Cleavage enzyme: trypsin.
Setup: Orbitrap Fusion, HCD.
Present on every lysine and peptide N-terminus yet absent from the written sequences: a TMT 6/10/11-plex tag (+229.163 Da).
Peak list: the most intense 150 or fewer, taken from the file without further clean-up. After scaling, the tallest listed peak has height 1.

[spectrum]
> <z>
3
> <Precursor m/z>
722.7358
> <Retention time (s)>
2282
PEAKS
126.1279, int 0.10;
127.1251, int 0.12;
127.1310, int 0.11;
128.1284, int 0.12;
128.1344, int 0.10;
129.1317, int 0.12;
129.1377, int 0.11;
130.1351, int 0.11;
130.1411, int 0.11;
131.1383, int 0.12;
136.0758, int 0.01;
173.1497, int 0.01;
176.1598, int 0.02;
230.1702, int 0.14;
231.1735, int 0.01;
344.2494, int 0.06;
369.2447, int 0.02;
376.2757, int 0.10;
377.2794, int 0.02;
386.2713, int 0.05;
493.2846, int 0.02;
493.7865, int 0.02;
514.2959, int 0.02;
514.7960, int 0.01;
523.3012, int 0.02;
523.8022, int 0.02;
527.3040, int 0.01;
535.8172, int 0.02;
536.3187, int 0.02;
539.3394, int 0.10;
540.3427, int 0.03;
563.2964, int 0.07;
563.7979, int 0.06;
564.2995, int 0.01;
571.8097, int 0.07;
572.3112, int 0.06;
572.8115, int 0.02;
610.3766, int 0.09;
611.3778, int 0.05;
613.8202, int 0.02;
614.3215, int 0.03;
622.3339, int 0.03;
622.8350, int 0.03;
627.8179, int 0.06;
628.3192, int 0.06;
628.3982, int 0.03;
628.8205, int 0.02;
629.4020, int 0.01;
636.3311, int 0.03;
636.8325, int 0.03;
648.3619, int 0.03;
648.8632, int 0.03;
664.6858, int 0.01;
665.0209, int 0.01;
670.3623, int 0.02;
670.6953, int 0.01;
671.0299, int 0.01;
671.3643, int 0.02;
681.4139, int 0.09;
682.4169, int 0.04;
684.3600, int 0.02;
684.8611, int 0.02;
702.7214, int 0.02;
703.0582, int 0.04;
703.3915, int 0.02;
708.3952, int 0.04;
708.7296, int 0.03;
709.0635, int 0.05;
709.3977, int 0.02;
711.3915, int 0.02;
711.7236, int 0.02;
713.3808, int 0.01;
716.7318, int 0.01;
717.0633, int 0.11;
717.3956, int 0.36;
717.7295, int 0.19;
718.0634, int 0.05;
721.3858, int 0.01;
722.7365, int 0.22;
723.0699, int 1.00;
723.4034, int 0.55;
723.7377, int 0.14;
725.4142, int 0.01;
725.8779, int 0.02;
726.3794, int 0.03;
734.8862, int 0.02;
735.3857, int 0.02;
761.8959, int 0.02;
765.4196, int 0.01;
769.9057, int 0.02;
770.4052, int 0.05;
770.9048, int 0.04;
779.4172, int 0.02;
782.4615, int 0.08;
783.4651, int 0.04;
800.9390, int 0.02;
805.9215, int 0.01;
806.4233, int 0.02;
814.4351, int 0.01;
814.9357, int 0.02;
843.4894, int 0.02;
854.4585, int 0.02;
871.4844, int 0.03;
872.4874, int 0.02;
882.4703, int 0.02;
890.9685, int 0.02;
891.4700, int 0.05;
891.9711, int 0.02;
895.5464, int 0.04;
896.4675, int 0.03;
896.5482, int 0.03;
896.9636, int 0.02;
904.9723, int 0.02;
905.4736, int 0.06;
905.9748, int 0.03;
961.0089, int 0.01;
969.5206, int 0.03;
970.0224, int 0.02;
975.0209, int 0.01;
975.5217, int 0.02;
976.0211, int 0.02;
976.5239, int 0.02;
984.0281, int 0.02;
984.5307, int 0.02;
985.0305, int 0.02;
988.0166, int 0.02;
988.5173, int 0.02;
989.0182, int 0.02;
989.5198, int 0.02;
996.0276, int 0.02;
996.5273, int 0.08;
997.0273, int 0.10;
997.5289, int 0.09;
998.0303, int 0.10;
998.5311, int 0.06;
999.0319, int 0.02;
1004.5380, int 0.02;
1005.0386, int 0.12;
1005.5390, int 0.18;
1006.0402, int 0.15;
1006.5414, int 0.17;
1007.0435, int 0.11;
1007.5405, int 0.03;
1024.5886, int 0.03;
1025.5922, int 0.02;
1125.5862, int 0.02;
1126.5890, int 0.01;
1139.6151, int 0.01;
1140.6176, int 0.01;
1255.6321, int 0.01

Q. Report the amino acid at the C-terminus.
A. K (lysine).

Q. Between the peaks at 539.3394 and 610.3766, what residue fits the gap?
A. The spacing of 71.0372 matches alanine (A), whose residue mass is 71.0371.

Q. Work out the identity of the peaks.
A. 376.2757 (y(1)+) | 539.3394 (y(2)+) | 610.3766 (y(3)+) | 681.4139 (y(4)+) | 782.4615 (y(5)+) | 895.5464 (y(6)+) | 1024.5886 (y(7)+) | 1139.6151 (y(8)+) | 648.3619 (y(9)++) | 769.9057 (y(11)++) | 890.9685 (y(13)++) | 386.2713 (b(1)+) | 628.3982 (b(3)+) | 871.4844 (b(5)+) | 514.2959 (b(6)++) | 571.8097 (b(7)++) | 636.3311 (b(8)++) | 814.4351 (b(12)++) | 725.4142 (b(4)-NH3+) | 854.4585 (b(5)-NH3+) | 1125.5862 (b(7)-NH3+) | 563.2964 (b(7)-NH3++) | 627.8179 (b(8)-NH3++) | 684.3600 (b(9)-NH3++) | 734.8862 (b(10)-NH3++) | 770.4052 (b(11)-NH3++) | 805.9215 (b(12)-NH3++) | 843.4894 (a(5)+) | 716.7318 (precursor-H2O+++) | 717.0633 (precursor-NH3+++) | 722.7365 (precursor+++) | 136.0758 (immonium Y) | 230.1702 (tag ion) | 126.1279 (reporter) | 127.1251 (reporter) | 127.1310 (reporter) | 128.1284 (reporter) | 128.1344 (reporter) | 129.1317 (reporter) | 129.1377 (reporter) | 130.1351 (reporter) | 130.1411 (reporter) | 131.1383 (reporter) | 231.1735 (tag ion 13C) | 377.2794 (y(1)+ 13C) | 514.7960 (b(6)++ 13C) | 540.3427 (y(2)+ 13C) | 563.7979 (b(7)-NH3++ 13C) | 564.2995 (b(7)-NH3++ 13C2) | 572.3112 (b(7)++ 13C) | 572.8115 (b(7)++ 13C2) | 611.3778 (y(3)+ 13C) | 628.3192 (b(8)-NH3++ 13C) | 628.8205 (b(8)-NH3++ 13C2) | 629.4020 (b(3)+ 13C) | 636.8325 (b(8)++ 13C) | 648.8632 (y(9)++ 13C) | 682.4169 (y(4)+ 13C) | 684.8611 (b(9)-NH3++ 13C) | 735.3857 (b(10)-NH3++ 13C) | 770.9048 (b(11)-NH3++ 13C) | 783.4651 (y(5)+ 13C) | 806.4233 (b(12)-NH3++ 13C) | 814.9357 (b(12)++ 13C) | 872.4874 (b(5)+ 13C) | 896.5482 (y(6)+ 13C) | 1025.5922 (y(7)+ 13C) | 1126.5890 (b(7)-NH3+ 13C) | 1140.6176 (y(8)+ 13C)

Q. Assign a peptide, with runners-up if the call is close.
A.
  RLENERDELTAAYK | 99%

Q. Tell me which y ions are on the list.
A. y1, y2, y3, y4, y5, y6, y7, y8, y9, y11 and y13.

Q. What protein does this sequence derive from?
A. Paramyosin, long form (Prm, P35415), residues 461 to 474.